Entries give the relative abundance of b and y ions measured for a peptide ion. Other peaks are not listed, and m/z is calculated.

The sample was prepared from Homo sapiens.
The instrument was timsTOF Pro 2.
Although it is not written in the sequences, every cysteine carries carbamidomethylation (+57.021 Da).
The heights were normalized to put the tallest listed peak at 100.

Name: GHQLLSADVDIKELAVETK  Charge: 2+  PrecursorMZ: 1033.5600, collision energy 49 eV
323.146 : 100.0 [b3]
377.203 : 86.2 [y3]
436.230 : 60.4 [b4]
547.309 : 20.7 [y5]
549.314 : 39.6 [b5]
917.530 : 19.0 [y8]
1145.641 : 41.4 [y10]
1149.590 : 46.6 [b11]
1359.737 : 94.8 [y12]
1517.806 : 22.4 [y14]
1519.812 : 46.6 [b14]
1590.849 : 43.1 [b15]

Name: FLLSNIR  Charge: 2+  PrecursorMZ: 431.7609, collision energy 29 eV
288.203 : 23.0 [y2]
402.246 : 7.2 [y3]
461.276 : 26.6 [b4]
489.278 : 67.6 [y4]
602.362 : 100.0 [y5]
715.446 : 59.7 [y6]

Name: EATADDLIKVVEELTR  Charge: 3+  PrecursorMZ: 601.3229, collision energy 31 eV
389.251 : 30.8 [y3]
487.287 : 32.3 [y8^2]
518.293 : 41.4 [y4]
543.830 : 33.8 [y9^2]
600.372 : 35.3 [y10^2]
603.226 : 40.6 [b6]
647.336 : 100.0 [y5]
657.885 : 64.6 [y11^2]
715.398 : 81.2 [y12^2]
746.404 : 75.9 [y6]
750.917 : 36.1 [y13^2]
801.441 : 81.2 [y14^2]
829.394 : 23.3 [b8]
845.473 : 68.4 [y7]
973.568 : 63.9 [y8]
1086.652 : 8.3 [y9]

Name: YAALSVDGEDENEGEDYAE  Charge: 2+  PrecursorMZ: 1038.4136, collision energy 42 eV
306.145 : 28.8 [b3]
382.161 : 100.0 [y3]
419.229 : 47.9 [b4]
497.188 : 34.3 [y4]
605.329 : 52.1 [b6]
626.230 : 60.3 [y5]
683.252 : 15.1 [y6]
720.356 : 65.8 [b7]
812.294 : 93.2 [y7]
906.420 : 15.1 [b9]
1021.447 : 61.6 [b10]
1055.380 : 13.7 [y9]
1150.490 : 13.7 [b11]
1170.407 : 31.5 [y10]
1264.533 : 63.0 [b12]
1393.575 : 58.9 [b13]
1450.597 : 50.7 [b14]
1471.498 : 34.3 [y13]
1579.639 : 38.4 [b15]
1657.598 : 37.0 [y15]
1694.666 : 98.6 [b16]

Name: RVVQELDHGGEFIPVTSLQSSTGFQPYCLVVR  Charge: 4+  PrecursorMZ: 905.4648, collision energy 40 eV
373.256 : 37.5 [y3]
453.747 : 63.3 [y7^2]
486.340 : 11.7 [y4]
489.262 : 21.7 [b8^2]
517.776 : 17.5 [y8^2]
546.283 : 50.8 [b10^2]
610.805 : 100.0 [b11^2]
612.346 : 26.7 [b5]
646.370 : 20.0 [y5]
684.339 : 40.8 [b12^2]
740.881 : 35.8 [b13^2]
809.434 : 8.3 [y6]
838.941 : 45.8 [b15^2]
840.457 : 23.3 [b7]
906.487 : 17.5 [y7]
932.981 : 20.8 [b17^2]
989.523 : 17.5 [b18^2]
1021.522 : 61.7 [y18^2]
1034.538 : 37.5 [b9]
1034.545 : 18.3 [y8]
1053.553 : 17.5 [b19^2]
1091.559 : 27.5 [b10]
1097.069 : 41.7 [b20^2]
1126.591 : 43.3 [y20^2]
1181.614 : 32.5 [y9]
1339.683 : 8.3 [y11]
1357.183 : 34.2 [b25^2]
1405.709 : 19.2 [b26^2]
1480.754 : 25.0 [b13]
1513.747 : 9.2 [y13]
1676.875 : 9.2 [b15]

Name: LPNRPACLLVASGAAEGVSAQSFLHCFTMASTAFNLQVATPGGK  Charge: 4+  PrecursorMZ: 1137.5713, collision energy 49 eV
358.208 : 100.0 [y4]
459.256 : 45.0 [y5]
518.292 : 43.8 [b9^2]
530.293 : 6.9 [y6]
566.311 : 28.8 [y11^2]
567.826 : 13.1 [b10^2]
603.345 : 12.5 [b11^2]
629.362 : 40.0 [y7]
646.861 : 6.9 [b12^2]
649.378 : 29.4 [b6]
710.890 : 35.6 [b14^2]
746.409 : 30.0 [b15^2]
757.420 : 12.5 [y8]
809.409 : 15.0 [b7]
810.930 : 19.4 [b16^2]
870.504 : 8.8 [y9]
888.975 : 48.8 [b18^2]
932.491 : 20.0 [b19^2]
968.009 : 15.6 [b20^2]
1032.039 : 6.9 [b21^2]
1035.577 : 6.2 [b9]
1069.511 : 35.6 [y20^2]
1131.616 : 15.0 [y11]
1134.645 : 6.9 [b10]
1202.653 : 25.0 [y12]
1205.631 : 13.1 [b24^2]
1292.714 : 6.2 [b12]
1390.733 : 23.8 [y14]
1420.773 : 21.9 [b14]
1427.710 : 6.9 [b27^2]
1478.234 : 14.4 [b28^2]
1579.273 : 15.6 [b30^2]
1671.798 : 16.2 [y33^2]
1673.312 : 6.2 [b32^2]

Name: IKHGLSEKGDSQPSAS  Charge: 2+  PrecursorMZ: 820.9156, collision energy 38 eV
361.172 : 100.0 [y4]
379.245 : 59.1 [b3]
436.267 : 35.6 [b4]
489.230 : 69.6 [y5]
549.351 : 9.6 [b5]
576.262 : 53.9 [y6]
636.383 : 26.1 [b6]
748.311 : 18.3 [y8]
765.425 : 23.5 [b7]
876.406 : 9.6 [y9]
893.520 : 8.7 [b8]
1005.448 : 37.4 [y10]
1065.569 : 18.3 [b10]
1092.480 : 17.4 [y11]
1152.601 : 20.0 [b11]
1205.564 : 41.7 [y12]
1262.586 : 17.4 [y13]
1280.659 : 9.6 [b12]
1399.645 : 12.2 [y14]

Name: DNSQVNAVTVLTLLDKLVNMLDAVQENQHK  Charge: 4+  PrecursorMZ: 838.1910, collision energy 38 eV
230.077 : 29.2 [b2]
317.109 : 44.2 [b3]
392.191 : 32.5 [y6^2]
445.168 : 58.4 [b4]
477.244 : 27.3 [y8^2]
526.273 : 24.0 [y4]
534.757 : 34.4 [y9^2]
544.236 : 29.9 [b5]
655.316 : 100.0 [y5]
656.819 : 16.2 [y11^2]
658.279 : 16.9 [b6]
729.316 : 7.8 [b7]
763.375 : 29.9 [y13^2]
783.374 : 17.5 [y6]
819.917 : 14.3 [y14^2]
929.432 : 17.5 [b9]
941.478 : 23.4 [y16^2]
953.480 : 17.5 [y8]
998.020 : 14.9 [y17^2]
1068.507 : 13.0 [y9]
1105.086 : 6.5 [y19^2]
1161.628 : 48.7 [y20^2]
1181.591 : 37.0 [y10]
1211.162 : 35.1 [y21^2]
1261.686 : 7.8 [y22^2]
1311.220 : 40.9 [y23^2]
1312.631 : 6.5 [y11]
1525.743 : 25.3 [y13]
1638.827 : 20.1 [y14]

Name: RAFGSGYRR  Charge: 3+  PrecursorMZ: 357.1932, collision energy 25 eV
228.146 : 18.7 [b2]
375.214 : 69.1 [b3]
421.717 : 58.9 [y7^2]
432.235 : 49.5 [b4]
457.236 : 100.0 [y8^2]
576.289 : 61.7 [b6]
638.337 : 60.7 [y5]
739.352 : 40.2 [b7]

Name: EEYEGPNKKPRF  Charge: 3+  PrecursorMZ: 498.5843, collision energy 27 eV
259.092 : 15.8 [b2]
419.240 : 18.0 [y3]
443.767 : 58.3 [y7^2]
472.277 : 93.5 [y8^2]
536.799 : 100.0 [y9^2]
547.335 : 31.7 [y4]
618.330 : 24.5 [y10^2]
675.430 : 16.6 [y5]
682.852 : 37.4 [y11^2]
789.473 : 7.9 [y6]
943.547 : 22.3 [y8]

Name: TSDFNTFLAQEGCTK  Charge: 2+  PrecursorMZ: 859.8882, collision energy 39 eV
248.160 : 38.0 [y2]
304.114 : 30.4 [b3]
408.191 : 15.2 [y3]
451.182 : 78.5 [b4]
465.213 : 65.8 [y4]
565.225 : 91.2 [b5]
594.255 : 13.9 [y5]
666.273 : 41.8 [b6]
722.314 : 65.8 [y6]
793.351 : 100.0 [y7]
813.341 : 70.9 [b7]
906.435 : 70.9 [y8]
926.425 : 55.7 [b8]
1053.503 : 60.7 [y9]
1154.551 : 57.0 [y10]
1254.564 : 19.0 [b11]
1268.594 : 25.3 [y11]
1415.662 : 15.2 [y12]
1617.721 : 13.9 [y14]